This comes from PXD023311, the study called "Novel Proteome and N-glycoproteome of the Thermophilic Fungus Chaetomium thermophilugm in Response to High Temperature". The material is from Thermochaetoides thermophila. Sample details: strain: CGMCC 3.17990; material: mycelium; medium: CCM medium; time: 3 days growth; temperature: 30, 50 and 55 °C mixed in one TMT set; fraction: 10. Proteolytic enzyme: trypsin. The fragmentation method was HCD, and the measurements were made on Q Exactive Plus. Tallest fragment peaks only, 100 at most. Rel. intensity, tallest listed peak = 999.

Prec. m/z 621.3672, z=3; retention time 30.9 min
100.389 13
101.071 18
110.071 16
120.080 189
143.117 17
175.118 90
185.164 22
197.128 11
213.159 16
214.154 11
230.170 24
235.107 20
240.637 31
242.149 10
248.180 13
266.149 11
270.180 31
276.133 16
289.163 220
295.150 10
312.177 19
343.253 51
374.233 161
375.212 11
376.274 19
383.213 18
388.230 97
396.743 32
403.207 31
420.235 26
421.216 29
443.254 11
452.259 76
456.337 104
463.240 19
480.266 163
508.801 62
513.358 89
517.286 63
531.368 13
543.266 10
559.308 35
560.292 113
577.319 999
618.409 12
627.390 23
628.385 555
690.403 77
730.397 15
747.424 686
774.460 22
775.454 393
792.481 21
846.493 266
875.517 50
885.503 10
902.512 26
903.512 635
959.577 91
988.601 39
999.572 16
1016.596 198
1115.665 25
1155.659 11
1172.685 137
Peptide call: (+229.16)-LLGN(+0.98)FQLVGIPPAHR (confidence 0.99)
Chemical formula: C84[13C]4H141N22[15N]O21
Calculated mass: 1861.0777 Da
Matched intensity: 87%
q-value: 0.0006
Source protein: Iron-sulfur cluster biogenesis chaperone, mitochondrial (CTHT_0033740, G0S5V3)
Taxon: Chaetomium thermophilum
Neutral mass: 1861.080 Da
Fragment matches: immonium Q (101.071), immonium H (110.071), immonium F (120.080), y_1 (175.118), int. LV-CO (185.164), int. LV (213.159), int. QL-CO (214.154), intact tag (230.170), y_4^2 (240.637), int. QL (242.149), int. PPA (266.149), int. LVG (270.180), int. FQ (276.133), y_5^2 (289.163), y_2-NH3 (295.150), y_2 (312.177), b_1 (343.253), y_3 (383.213), int. PPAH (403.207), b_2 (456.337), y_4-NH3 (463.240), y_4 (480.266), b_3 (513.358), y_5-NH3 (560.292), y_5 (577.319), b_4 (628.385), y_6 (690.403), y_7-NH3 (730.397), y_7 (747.424), b_5 (775.454), y_8 (846.493), a_6 (875.517), b_6-H2O (885.503), b_6 (903.512), y_9 (959.577), a_7 (988.601), b_7-NH3 (999.572), b_7 (1016.596), b_8 (1115.665), b_9-NH3 (1155.659), b_9 (1172.685)